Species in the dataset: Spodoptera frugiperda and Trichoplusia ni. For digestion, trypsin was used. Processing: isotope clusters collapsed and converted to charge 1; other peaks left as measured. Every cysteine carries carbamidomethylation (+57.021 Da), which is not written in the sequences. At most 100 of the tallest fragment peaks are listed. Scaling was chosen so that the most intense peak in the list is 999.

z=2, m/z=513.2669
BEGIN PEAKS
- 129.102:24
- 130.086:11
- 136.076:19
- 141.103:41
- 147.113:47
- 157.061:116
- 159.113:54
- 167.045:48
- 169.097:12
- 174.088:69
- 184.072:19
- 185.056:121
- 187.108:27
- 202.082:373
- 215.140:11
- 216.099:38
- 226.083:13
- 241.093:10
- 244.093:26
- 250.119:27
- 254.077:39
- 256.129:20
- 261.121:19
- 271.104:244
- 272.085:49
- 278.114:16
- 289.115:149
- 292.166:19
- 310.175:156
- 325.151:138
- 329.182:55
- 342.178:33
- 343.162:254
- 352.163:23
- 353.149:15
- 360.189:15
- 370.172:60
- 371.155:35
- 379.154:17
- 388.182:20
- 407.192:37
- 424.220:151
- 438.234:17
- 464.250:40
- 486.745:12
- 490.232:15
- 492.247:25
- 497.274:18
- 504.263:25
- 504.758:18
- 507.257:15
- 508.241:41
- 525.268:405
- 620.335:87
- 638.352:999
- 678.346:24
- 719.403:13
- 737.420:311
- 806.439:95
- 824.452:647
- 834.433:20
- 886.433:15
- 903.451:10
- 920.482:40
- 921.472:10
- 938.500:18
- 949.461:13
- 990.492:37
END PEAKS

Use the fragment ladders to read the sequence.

Neutral precursor mass: 1024.519 Da, from m/z 513.2669 at charge 2+.

Take water plus a proton (19.018) as the start and read the y series from the C-terminus:
y1 147.113: +128.095 = K
y2 310.175: +163.062 = Y
y3 424.220: +114.045 = N
y4 525.268: +101.048 = T
y5 638.352: +113.084 = L/I
y6 737.420: +99.068 = V
y7 824.452: +87.032 = S
y8 938.500: +114.048 = N
Interval from the last y ion to the full peptide (MH+): 87.03 = S

b-ion ladder, read starting at the N-terminus, from a single proton (1.007):
b2 202.082: +201.075 = tentatively N + S, order unknown
b3 289.115: +87.033 = S
b4 388.182: +99.067 = V

Assigned peptide SNSVLTNYK, theoretical mass 1024.519 Da. These steps cannot tell L from I.

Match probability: 0.99
Peak assignments: 129.102 (y1-H2O); 130.086 (y1-NH3); 136.076 (imm Y); 147.113 (y1); 159.113 (int. SV-CO); 169.097 (int. SV-H2O); 174.088 (a2); 184.072 (b2-H2O); 185.056 (b2-NH3); 187.108 (int. SV); 202.082 (b2); 215.140 (int. LT); 216.099 (int. TN); 250.119 (int. NY-CO); 261.121 (a3); 271.104 (b3-H2O); 272.085 (b3-NH3); 278.114 (int. NY); 289.115 (b3); 292.166 (y2-H2O); 310.175 (y2); 329.182 (int. LTN); 360.189 (a4); 370.172 (b4-H2O); 371.155 (b4-NH3); 388.182 (b4); 407.192 (y3-NH3); 424.220 (y3); 492.247 (int. LTNY); 504.263 (p-H2O 2+); 504.758 (p-NH3 2+); 507.257 (y4-H2O); 508.241 (y4-NH3); 525.268 (y4); 620.335 (y5-H2O); 638.352 (y5); 719.403 (y6-H2O); 737.420 (y6); 806.439 (y7-H2O); 824.452 (y7); 920.482 (y8-H2O); 921.472 (y8-NH3); 938.500 (y8)